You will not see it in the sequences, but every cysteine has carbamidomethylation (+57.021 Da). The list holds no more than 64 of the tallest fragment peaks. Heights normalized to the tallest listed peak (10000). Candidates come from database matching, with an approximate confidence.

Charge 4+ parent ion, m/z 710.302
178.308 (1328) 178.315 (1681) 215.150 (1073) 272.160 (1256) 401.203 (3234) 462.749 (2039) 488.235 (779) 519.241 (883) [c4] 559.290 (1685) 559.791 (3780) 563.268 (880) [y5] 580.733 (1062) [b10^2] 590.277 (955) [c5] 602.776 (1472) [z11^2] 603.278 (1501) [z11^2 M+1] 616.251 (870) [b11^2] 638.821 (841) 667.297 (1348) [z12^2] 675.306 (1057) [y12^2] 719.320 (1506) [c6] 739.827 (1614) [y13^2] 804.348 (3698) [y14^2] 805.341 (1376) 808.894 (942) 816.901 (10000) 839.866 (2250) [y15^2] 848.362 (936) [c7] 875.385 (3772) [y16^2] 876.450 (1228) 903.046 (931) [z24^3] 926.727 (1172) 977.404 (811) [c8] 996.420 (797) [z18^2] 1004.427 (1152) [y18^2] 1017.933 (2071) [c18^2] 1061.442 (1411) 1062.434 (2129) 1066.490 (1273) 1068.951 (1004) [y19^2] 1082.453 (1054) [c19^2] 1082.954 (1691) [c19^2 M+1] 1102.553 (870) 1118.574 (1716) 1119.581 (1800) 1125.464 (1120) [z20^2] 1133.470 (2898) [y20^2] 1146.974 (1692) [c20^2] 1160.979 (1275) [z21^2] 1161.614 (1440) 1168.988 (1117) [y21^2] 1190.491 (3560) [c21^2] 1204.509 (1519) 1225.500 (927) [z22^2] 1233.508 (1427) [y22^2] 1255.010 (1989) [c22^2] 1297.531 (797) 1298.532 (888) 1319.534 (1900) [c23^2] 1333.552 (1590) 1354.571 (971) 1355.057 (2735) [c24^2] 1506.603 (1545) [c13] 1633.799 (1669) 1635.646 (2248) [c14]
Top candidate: DKEEAEEEEAAEEEEAAKEESEEAK
Certainty: secure, 99%
Calculated monoisotopic mass: 2837.1734 Da
Intensity explained: 53%
Protein match: Neurofilament light polypeptide (NEFL, P07196)
Observed mass: 2837.179 Da
Order not shown by the fragments: K2-E3, E15-K18

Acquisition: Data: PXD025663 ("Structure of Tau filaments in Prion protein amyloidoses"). Organism(s): Homo sapiens. Experimental condition: material: frontal cortex; clinical group: Alzheimer disease; extract: sarkosyl-insoluble Tau fraction. Proteins were proteolysed with trypsin. MS instrument: Orbitrap Fusion Lumos | fragmentation: EThcD.